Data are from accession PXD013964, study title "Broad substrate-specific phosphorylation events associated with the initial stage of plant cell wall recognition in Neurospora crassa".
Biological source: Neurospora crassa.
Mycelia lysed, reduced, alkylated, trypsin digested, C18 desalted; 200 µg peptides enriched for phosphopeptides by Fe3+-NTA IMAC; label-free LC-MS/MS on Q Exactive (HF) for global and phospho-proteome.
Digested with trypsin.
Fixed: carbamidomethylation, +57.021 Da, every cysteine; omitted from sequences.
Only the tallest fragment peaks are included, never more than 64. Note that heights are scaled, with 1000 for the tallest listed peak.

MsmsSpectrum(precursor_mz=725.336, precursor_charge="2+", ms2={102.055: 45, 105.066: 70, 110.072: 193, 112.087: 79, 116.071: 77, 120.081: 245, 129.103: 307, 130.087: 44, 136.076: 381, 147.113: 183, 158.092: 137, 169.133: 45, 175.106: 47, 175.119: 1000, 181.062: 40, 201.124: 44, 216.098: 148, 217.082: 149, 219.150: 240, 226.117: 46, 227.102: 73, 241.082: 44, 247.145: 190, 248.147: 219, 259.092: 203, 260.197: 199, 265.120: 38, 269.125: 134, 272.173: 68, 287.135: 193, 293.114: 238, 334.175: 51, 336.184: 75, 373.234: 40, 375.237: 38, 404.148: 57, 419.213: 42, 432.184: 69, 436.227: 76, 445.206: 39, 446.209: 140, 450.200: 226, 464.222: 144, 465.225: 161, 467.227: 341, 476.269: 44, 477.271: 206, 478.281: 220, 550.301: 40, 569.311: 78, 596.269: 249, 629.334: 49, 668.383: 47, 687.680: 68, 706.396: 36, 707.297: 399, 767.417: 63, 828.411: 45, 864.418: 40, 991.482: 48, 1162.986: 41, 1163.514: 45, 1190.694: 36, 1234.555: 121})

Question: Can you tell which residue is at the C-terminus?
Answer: Arginine, written R.

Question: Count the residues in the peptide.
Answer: Residues: 13.

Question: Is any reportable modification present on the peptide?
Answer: No reportable modification.

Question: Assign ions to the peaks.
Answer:
175.119 → y1
375.237 → y3
569.311 → y5
668.383 → y6
828.411 → y7
991.482 → y8
1163.514 → y10
1234.555 → y11
216.098 → b2
287.135 → b3
158.092 → y1-NH3
269.125 → b3-H2O
110.072 → immonium H
112.087 → immonium R-NH3
136.076 → immonium Y

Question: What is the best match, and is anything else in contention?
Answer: SQAGDYCVGHLSR, probability 0.90

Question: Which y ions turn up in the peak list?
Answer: y1, y3, y5, y6, y7, y8, y10 and y11.

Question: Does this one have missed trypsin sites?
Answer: No missed sites.